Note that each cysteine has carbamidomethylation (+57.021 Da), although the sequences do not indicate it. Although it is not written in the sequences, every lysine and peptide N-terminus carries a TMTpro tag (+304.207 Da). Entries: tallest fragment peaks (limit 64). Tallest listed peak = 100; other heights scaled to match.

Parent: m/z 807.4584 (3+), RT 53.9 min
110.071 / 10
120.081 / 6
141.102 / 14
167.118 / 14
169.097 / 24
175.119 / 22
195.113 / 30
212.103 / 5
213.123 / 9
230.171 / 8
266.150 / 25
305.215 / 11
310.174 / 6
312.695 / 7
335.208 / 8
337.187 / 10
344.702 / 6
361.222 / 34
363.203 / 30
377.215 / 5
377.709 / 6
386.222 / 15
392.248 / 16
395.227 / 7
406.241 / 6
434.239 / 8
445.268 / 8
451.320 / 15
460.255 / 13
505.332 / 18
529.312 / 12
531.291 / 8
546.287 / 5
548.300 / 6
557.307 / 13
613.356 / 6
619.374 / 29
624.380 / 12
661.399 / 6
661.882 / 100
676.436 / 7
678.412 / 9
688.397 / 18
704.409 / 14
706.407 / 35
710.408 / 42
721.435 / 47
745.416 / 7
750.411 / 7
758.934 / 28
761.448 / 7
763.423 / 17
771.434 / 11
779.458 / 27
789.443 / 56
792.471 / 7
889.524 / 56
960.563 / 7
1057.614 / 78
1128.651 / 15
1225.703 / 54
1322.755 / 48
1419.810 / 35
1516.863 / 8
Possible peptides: {"SLNSTPPPPPAPAPAPPPALAR": 0.99}
Mods: only the fixed ones
Elemental formula: C105[13C]7H179N27[15N]2O30
Error: -0.6 ppm
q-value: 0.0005
Source protein: Epidermal growth factor receptor kinase substrate 8-like protein 1 (EPS8L1, Q8TE68)
Residues: 549-570
Species: Homo sapiens
Precursor neutral mass: 2419.353 Da
Assignments: internal PA-CO (141.102) | internal PP-CO (167.118) | internal PA (169.097) | y1 (175.119) | internal PP (195.113) | internal PPA (266.150) | intact tag (305.215) | y6 2+ (312.695) | internal PAPA (337.187) | y7 2+ (361.222) | internal PPPA (363.203) | b1 (392.248) | internal PPAPA (434.239) | y9 2+ (445.268) | internal PPPPA (460.255) | b2 (505.332) | y11 2+ (529.312) | internal PPPAPA (531.291) | internal PPPPPA (557.307) | y13 2+ (613.356) | b3 (619.374) | y6 (624.380) | y14 2+ (661.882) | a4 (678.412) | b4-H2O (688.397) | y7-NH3 (704.409) | b4 (706.407) | y15 2+ (710.408) | y7 (721.435) | y16 2+ (758.934) | b5-H2O (789.443) | y8 (792.471) | y9 (889.524) | y10 (960.563) | y11 (1057.614) | y12 (1128.651) | y13 (1225.703) | y14 (1322.755) | y15 (1419.810) | y16 (1516.863)

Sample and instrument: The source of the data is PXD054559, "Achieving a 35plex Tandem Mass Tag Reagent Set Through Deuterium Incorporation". Organism: Homo sapiens. The sample: material: cells. Enzyme: trypsin. Fragment ions were generated by HCD.